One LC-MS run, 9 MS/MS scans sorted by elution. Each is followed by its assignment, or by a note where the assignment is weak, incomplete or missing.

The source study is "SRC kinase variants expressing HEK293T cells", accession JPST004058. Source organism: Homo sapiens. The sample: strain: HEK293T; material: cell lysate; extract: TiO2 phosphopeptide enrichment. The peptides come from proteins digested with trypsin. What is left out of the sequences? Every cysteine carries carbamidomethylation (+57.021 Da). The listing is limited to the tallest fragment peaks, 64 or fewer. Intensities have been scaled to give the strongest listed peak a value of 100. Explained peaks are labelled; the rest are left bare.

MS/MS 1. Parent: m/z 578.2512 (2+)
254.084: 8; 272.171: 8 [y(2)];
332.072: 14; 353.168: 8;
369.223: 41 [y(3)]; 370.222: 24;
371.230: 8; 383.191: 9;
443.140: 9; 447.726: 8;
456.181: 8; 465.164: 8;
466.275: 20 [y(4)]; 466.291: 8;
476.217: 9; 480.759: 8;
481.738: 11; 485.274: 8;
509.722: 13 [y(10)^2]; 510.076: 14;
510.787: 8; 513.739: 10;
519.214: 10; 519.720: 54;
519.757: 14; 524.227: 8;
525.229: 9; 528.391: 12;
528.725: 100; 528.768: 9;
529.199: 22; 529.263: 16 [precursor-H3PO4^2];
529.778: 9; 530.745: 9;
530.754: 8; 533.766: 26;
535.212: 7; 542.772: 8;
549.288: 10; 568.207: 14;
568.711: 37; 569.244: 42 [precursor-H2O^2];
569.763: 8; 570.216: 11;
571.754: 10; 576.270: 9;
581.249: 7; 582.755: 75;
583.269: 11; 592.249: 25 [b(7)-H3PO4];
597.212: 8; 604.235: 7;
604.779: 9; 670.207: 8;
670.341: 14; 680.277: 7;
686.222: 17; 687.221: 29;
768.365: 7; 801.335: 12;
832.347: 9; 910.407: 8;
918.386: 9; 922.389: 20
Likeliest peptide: HPSGGSS[+79.9663]PPPR - 45%; HPS[+79.9663]GGSSPPPR - 30%; HPSGGS[+79.9663]SPPPR - 15%
Measured neutral mass: 1154.488 Da

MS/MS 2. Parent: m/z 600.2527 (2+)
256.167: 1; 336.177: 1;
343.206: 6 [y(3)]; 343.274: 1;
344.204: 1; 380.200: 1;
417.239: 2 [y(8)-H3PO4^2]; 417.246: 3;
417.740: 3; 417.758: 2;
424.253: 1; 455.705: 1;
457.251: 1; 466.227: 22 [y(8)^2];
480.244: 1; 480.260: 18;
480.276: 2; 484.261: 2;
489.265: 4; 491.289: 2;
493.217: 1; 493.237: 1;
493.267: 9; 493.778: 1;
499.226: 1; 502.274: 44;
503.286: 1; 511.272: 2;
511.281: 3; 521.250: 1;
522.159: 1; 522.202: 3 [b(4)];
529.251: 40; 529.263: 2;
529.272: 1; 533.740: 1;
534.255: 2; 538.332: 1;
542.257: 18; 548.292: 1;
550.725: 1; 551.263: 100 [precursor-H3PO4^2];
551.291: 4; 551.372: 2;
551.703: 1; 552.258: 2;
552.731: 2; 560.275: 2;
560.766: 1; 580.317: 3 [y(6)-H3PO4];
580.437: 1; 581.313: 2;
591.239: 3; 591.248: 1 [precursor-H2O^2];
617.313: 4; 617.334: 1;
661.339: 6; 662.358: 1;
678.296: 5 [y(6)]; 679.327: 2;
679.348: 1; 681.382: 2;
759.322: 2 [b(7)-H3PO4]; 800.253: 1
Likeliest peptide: TS[+79.9663]PRPAS[+79.9663]PAR - 85%
Calculated monoisotopic mass: 1198.4897 Da; Measured neutral mass: 1198.491 Da

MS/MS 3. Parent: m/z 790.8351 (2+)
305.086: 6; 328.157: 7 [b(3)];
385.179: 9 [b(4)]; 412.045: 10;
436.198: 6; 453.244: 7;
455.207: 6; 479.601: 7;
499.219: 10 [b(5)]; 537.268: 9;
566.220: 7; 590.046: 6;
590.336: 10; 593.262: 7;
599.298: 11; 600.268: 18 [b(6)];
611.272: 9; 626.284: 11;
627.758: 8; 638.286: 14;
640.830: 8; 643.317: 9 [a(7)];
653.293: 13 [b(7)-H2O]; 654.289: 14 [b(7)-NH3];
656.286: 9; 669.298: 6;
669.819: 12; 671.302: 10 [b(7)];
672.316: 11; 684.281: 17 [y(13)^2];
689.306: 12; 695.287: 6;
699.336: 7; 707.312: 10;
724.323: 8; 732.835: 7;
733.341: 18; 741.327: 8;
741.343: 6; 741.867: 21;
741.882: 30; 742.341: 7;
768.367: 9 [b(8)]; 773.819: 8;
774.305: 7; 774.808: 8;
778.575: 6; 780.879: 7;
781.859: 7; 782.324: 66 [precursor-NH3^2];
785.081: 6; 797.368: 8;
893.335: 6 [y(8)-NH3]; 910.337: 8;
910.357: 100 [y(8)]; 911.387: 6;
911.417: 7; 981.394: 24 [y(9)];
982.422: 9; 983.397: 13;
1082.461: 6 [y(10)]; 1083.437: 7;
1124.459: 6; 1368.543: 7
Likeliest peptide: VNNGNTAPEDSS[+79.9663]PAK - 75%; VNNGNTAPEDS[+79.9663]SPAK - 25%
Measured neutral mass: 1579.656 Da

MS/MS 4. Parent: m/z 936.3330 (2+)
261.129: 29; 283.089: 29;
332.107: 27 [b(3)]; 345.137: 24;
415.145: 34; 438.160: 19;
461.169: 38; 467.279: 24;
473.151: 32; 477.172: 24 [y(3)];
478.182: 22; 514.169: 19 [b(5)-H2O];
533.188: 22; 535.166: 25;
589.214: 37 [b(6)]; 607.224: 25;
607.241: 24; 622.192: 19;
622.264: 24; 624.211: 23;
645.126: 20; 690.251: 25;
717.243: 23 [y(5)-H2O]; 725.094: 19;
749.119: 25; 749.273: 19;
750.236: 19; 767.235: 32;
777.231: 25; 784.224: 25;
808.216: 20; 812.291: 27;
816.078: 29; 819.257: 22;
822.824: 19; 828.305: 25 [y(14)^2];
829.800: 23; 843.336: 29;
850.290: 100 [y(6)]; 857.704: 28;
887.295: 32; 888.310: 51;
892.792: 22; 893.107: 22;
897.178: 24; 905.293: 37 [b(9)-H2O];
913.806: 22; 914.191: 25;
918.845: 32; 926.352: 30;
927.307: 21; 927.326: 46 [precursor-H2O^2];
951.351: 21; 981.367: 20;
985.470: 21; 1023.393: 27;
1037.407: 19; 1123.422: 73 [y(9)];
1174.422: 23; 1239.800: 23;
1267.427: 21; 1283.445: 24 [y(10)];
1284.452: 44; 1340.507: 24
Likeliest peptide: SEDEAGCSSVDEESY[+79.9663]K - 85%
Calculated monoisotopic mass: 1870.6452 Da; Measured neutral mass: 1870.651 Da

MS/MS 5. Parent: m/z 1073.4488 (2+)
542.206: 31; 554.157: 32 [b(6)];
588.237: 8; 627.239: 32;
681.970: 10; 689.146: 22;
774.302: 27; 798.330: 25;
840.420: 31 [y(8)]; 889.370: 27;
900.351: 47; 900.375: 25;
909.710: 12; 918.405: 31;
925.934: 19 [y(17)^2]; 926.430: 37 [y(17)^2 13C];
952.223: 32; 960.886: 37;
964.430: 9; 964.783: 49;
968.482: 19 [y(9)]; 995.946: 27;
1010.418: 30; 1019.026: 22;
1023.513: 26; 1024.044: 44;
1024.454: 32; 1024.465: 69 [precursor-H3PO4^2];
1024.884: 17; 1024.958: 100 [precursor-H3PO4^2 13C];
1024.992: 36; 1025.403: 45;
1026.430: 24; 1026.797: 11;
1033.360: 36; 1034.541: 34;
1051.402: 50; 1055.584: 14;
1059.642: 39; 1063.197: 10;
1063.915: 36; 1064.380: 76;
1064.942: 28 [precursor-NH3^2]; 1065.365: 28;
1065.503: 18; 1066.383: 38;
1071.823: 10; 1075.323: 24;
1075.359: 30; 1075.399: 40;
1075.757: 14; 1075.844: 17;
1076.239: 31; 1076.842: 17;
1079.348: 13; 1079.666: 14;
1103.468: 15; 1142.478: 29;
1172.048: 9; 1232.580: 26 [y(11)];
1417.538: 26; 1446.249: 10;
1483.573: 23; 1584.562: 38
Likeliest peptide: AGS[+79.9663]SGNSCITYQPSVSGEHK - 60%; AGSS[+79.9663]GNSCITYQPSVSGEHK - 20%; AGSSGNS[+79.9663]CITYQPSVSGEHK - 5%
Measured neutral mass: 2144.883 Da

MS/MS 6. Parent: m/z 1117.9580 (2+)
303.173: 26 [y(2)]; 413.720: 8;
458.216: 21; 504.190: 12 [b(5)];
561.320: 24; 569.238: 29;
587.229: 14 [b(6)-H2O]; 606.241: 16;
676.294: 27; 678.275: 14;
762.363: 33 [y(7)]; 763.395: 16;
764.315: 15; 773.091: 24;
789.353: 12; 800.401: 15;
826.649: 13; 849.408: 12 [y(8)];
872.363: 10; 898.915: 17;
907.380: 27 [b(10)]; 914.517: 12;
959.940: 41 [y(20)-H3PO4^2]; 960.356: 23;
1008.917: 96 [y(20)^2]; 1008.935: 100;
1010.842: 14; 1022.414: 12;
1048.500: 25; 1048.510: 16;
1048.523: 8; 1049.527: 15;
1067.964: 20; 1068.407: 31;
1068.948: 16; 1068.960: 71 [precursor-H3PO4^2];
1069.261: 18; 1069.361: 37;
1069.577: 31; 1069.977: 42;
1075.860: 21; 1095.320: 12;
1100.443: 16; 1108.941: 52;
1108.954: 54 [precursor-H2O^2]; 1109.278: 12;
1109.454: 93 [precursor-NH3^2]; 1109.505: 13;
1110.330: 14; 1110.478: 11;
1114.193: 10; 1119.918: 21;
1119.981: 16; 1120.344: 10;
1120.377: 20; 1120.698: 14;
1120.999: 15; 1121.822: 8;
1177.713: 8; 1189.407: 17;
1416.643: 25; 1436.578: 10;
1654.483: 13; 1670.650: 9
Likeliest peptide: MSPMGTASGSNS[+79.9663]PTSDSASVQR - 65%; MSPMGTAS[+79.9663]GSNSPTSDSASVQR - 10%; MSPMGTASGS[+79.9663]NSPTSDSASVQR - 10%
Measured neutral mass: 2233.901 Da

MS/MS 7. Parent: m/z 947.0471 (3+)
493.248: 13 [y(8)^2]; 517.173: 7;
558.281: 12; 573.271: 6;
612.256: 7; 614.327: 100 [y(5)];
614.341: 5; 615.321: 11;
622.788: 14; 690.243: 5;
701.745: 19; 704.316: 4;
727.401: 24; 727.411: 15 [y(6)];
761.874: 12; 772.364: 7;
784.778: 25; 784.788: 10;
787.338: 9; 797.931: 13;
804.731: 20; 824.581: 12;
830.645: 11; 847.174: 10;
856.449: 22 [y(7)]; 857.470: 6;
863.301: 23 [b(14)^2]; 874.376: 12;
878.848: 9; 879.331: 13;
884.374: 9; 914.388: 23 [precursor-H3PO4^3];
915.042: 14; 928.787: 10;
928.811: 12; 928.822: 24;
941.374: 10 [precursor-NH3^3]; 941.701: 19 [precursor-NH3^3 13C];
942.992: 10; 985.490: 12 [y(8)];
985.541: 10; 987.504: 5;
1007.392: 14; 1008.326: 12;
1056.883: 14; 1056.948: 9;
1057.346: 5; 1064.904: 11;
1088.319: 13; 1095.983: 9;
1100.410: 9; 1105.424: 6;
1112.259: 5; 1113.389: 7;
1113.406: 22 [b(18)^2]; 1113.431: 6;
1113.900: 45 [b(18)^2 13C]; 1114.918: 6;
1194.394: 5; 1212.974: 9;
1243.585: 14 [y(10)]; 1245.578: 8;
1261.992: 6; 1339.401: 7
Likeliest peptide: S[+79.9663]QTTTERDS[+79.9663]DTDVEEEELPVENR - 20%; S[+79.9663]QTTTERDSDT[+79.9663]DVEEEELPVENR - 10%; SQTT[+79.9663]TERDS[+79.9663]DTDVEEEELPVENR - 10%; S[+79.9663]QTT[+79.9663]TERDSDTDVEEEELPVENR - 5%
Measured neutral mass: 2838.119 Da

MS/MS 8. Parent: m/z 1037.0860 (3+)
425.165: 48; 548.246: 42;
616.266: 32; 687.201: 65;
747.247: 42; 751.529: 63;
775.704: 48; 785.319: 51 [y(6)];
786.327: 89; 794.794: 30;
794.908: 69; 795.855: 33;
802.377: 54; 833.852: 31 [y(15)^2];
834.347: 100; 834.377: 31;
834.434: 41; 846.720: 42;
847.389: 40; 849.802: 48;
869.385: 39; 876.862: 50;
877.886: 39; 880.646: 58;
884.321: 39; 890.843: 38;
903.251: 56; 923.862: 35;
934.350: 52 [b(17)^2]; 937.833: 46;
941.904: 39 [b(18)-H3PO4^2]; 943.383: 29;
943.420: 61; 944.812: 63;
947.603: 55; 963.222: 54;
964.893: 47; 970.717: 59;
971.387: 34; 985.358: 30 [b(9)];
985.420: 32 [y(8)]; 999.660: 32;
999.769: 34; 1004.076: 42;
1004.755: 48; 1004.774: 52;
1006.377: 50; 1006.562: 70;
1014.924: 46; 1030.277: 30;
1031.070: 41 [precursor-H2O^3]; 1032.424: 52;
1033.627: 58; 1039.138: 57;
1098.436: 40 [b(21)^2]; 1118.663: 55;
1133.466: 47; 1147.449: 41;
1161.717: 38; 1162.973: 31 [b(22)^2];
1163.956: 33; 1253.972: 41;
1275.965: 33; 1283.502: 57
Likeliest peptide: SIDTES[+79.9663]QGSSHFSPPDDIGSAESNCNYK - 25%; S[+79.9663]IDTESQGSSHFSPPDDIGSAESNCNYK - 25%; SIDTESQGSSHFS[+79.9663]PPDDIGSAESNCNYK - 20%; SIDTESQGS[+79.9663]SHFSPPDDIGSAESNCNYK - 10%
Measured neutral mass: 3108.236 Da

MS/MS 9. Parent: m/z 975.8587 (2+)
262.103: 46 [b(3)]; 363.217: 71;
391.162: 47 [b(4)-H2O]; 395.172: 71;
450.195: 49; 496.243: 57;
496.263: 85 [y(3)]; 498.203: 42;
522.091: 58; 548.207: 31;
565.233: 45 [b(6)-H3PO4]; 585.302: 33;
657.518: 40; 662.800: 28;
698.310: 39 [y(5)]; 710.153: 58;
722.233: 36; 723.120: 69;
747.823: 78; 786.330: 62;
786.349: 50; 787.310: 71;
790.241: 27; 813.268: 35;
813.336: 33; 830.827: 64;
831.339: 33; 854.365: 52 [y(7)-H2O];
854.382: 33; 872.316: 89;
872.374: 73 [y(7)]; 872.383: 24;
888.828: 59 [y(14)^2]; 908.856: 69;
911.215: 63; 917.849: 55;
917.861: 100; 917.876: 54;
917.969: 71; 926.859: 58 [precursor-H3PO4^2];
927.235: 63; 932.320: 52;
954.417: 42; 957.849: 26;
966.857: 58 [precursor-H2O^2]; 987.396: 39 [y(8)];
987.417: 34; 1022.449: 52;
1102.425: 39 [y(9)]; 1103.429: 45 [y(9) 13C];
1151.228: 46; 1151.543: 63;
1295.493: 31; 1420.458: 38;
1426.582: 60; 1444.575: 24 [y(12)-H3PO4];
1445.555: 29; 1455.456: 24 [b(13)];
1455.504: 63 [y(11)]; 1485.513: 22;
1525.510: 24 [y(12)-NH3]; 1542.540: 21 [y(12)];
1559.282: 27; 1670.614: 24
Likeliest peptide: SSSFSS[+79.9663]WDDSSDSYWK - 60%; SSSFS[+79.9663]SWDDSSDSYWK - 35%
Measured neutral mass: 1949.703 Da